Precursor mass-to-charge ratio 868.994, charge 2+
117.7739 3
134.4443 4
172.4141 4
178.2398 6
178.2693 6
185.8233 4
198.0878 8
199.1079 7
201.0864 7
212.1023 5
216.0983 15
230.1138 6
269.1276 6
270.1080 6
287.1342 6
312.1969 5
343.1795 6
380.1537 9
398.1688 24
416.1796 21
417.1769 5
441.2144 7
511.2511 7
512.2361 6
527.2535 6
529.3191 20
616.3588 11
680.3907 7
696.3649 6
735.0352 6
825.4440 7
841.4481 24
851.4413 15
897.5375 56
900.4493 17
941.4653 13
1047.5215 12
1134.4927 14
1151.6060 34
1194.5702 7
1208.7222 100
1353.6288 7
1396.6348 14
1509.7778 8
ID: EASQIPTIPALSPLTAK
Assignment confidence: 90%
Monoisotopic mass: 1735.9720 Da; Matched intensity: 48%; Backbone bonds with an ion: 5 of 16; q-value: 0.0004; Measured neutral mass: 1735.973 Da; Termini: one end was not made by the enzyme
Ion assignments:
117.7739 3 ?
134.4443 4 ?
172.4141 4 ?
178.2398 6 ?
178.2693 6 ?
185.8233 4 ?
198.0878 8 internal SQ-H2O
199.1079 7 internal PT
201.0864 7 b2
212.1023 5 ?
216.0983 15 internal SQ
230.1138 6 ?
269.1276 6 ?
270.1080 6 b3-H2O
287.1342 6 internal ASQ
312.1969 5 ?
343.1795 6 ?
380.1537 9 ?
398.1688 24 b4-H2O
416.1796 21 b4
417.1769 5 ?
441.2144 7 ?
511.2511 7 b5-H2O
512.2361 6 b5-NH3
527.2535 6 ?
529.3191 20 ?
616.3588 11 y6
680.3907 7 ?
696.3649 6 ?
735.0352 6 ?
825.4440 7 ?
841.4481 24 ?
851.4413 15 ?
897.5375 56 y9
900.4493 17 ?
941.4653 13 ?
1047.5215 12 ?
1134.4927 14 ?
1151.6060 34 ?
1194.5702 7 ?
1208.7222 100 y12
1353.6288 7 ?
1396.6348 14 ?
1509.7778 8 ?

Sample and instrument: Sample conditions: organism: Saccharomyces cerevisiae. The digesting enzyme was trypsin. Fragmented by HCD.